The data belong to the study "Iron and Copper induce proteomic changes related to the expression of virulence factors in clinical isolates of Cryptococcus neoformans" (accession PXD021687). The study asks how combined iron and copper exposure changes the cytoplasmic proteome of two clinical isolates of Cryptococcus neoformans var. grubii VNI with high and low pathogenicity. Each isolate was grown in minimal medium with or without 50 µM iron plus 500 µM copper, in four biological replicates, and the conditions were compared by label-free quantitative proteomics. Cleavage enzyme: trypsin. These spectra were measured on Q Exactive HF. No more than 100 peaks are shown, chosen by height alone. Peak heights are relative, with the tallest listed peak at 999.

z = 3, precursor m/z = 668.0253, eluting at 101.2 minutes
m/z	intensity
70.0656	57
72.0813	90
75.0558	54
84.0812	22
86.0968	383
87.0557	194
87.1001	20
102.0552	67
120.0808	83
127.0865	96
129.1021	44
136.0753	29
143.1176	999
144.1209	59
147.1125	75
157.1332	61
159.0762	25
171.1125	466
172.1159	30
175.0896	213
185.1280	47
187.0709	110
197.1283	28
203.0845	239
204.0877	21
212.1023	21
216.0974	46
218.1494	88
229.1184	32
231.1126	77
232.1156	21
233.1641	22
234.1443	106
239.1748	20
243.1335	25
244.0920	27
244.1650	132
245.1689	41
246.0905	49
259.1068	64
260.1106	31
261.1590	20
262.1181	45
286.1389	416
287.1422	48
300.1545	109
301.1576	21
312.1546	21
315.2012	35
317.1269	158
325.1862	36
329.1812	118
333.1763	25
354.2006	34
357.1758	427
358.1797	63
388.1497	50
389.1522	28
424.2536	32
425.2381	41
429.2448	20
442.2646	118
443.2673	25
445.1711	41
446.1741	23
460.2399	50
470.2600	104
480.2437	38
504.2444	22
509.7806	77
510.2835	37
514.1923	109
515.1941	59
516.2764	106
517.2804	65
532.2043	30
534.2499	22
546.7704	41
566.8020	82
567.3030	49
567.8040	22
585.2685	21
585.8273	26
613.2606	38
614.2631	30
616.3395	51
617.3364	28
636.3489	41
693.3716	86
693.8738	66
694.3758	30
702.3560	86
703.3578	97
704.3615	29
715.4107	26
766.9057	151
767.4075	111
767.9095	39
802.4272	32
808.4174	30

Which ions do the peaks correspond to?
143.1176 [a2], 171.1125 [b2], 357.1758 [b4], 286.1389 [b3], 86.0968 [imm. L/I], 87.0557 [imm. N], 766.9057 [y13^2], 329.1812 [a4], 442.2646 [a5], 767.4075 [y13^2+i], 187.0709 [DA internal], 300.1545 [IDA internal], 234.1443 [y2], 470.2600 [b5], 72.0813 [imm. V], 693.3716 [y12^2], 120.0808 [imm. F], 147.1125 [y1], 102.0552 [imm. E], 693.8738 [y12^2+i], 358.1797 [b4+i], 157.1332 [AL-CO internal], 144.1209 [a2+i], 70.0656 [imm. P], 616.3395 [y5], 460.2399 [y4], 287.1422 [b3+i], 185.1280 [AL internal], 216.0974 [NT internal], 262.1181 [FN internal], 129.1021 [y1-H2O], 636.3489 [y11^2], 767.9095 [y13^2+2i], 229.1184 [ID internal], 172.1159 [b2+i], 694.3758 [y12^2+2i], 585.8273 [y10^2], 715.4107 [y6], 159.0762 [DA-CO internal], 443.2673 [a5+i], 233.1641 [LF-CO internal], 84.0812 [imm. K-NH3], 301.1576 [IDA internal+i], 261.1590 [LF internal], 87.1001 [imm. L/I+i]

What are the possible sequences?
GIDALFNTNLVEVRPESK
Match confidence: high

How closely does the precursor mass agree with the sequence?
The mass error is +0.5 ppm, as the calculated m/z is 668.0250.